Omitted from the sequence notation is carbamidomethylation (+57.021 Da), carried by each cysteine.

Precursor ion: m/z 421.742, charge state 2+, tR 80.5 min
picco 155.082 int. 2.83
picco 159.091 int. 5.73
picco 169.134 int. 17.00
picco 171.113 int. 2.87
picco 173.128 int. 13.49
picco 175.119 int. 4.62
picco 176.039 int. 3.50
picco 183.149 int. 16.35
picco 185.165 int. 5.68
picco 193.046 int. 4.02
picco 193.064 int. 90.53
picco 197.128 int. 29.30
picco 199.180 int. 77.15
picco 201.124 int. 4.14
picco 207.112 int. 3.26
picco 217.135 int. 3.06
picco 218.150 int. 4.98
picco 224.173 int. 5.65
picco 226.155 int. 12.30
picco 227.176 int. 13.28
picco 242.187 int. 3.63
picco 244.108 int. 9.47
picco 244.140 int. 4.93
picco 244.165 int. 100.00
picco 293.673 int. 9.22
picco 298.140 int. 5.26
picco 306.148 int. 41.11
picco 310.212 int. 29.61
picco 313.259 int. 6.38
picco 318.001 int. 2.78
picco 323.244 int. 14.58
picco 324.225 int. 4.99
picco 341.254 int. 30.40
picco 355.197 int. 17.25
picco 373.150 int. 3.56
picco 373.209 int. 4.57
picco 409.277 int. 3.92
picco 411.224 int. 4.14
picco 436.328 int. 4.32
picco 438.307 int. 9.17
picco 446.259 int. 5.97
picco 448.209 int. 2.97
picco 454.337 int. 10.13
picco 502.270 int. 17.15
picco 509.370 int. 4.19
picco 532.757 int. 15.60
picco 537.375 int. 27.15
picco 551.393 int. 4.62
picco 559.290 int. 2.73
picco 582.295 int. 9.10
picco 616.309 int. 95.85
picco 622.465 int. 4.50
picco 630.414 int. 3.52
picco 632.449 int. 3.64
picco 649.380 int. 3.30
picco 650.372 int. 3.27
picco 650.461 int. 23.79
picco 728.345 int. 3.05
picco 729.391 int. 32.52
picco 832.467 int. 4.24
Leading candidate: LLGWEPK (98%)
Mods: none
Formula: C41H63N9O10
Precursor neutral mass: 841.469 Da
Ion assignments: {"y2": 244.165, "y3": 373.209, "y4": 559.290, "y5": 616.309, "y6": 729.391, "b2": 227.176, "y2-H2O": 226.155, "y3-H2O": 355.197, "a2": 199.180, "internal GWE": 373.150, "imm(W)": 159.091}

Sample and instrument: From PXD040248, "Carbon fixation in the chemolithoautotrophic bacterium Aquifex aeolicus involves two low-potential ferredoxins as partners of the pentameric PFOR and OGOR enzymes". Taxonomy: Aquifex aeolicus. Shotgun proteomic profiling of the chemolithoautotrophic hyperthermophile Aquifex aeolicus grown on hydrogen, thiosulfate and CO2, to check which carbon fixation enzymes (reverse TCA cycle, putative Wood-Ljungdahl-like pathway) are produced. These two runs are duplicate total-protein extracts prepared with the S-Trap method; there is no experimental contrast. Sample conditions: strain: VF5; material: cells; medium: SME mineral medium with H2/CO2 and thiosulfate; time: late exponential phase; extract: soluble fraction. Digestion enzyme: trypsin. Spectra from Q Exactive, fragmentation method HCD.